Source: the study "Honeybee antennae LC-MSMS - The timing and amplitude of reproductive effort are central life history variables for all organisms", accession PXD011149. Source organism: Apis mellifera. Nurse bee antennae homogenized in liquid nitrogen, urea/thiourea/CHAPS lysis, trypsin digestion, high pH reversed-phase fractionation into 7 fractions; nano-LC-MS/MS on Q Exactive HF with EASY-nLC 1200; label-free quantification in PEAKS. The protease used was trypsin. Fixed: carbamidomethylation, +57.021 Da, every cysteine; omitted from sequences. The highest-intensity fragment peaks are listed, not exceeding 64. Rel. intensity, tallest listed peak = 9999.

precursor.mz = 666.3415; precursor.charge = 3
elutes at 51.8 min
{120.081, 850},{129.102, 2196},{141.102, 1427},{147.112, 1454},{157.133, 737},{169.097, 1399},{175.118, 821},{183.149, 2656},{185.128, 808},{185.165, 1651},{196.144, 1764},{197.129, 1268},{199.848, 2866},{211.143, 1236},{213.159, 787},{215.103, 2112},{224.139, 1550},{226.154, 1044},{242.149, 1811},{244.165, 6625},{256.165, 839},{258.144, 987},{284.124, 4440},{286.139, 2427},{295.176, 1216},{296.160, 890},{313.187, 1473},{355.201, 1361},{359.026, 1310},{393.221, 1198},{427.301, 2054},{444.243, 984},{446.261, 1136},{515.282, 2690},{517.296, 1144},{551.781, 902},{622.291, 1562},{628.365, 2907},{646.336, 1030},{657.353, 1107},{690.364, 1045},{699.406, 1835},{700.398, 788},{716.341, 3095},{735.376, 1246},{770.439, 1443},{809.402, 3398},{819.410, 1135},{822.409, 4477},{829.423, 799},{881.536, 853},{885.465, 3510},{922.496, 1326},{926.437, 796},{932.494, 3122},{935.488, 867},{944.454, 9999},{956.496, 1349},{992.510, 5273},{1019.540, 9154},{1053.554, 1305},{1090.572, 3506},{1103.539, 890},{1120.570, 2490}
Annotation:
y1 +K 147.112
y2 +P 244.165
y4 +AE 444.243
y5 +A 515.282
y6 +L 628.365
y7 +A 699.406
y8 +A 770.439
y9 +D 885.465
y10 +A 956.496
y11 +P 1053.554
b2 +KE 258.144
b6 716.341
b7 +L 829.423
b8 +D 944.454
y1-H2O 129.102
y2-H2O 226.154
y3-H2O 355.201
b8-H2O 926.437
AAL internal 256.165
DPA internal 284.124
Leading candidate: KETIEDLDPADAALAAEPK (99%)
Modified residues: none; Precursor mass error: +1.3 ppm; Matched intensity: 38%; Bonds covered: 13 of 18; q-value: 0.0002; Source protein: Elongation factor 1-gamma (551211, A0A7M7IHB7); Taxon: Apis mellifera; Measured neutral mass: 1996.003 Da; Stretches of unproven order: K1-E2, T3-D6, A16-E17
Likely co-fragmented peptide: IVQGLSINDFAR/2 at m/z 666.87, with y1 175.118, b2 213.159, y3 393.221, y5 622.291, y6 735.376, y7 822.409, y8 935.488, y9 992.510, y10 1120.570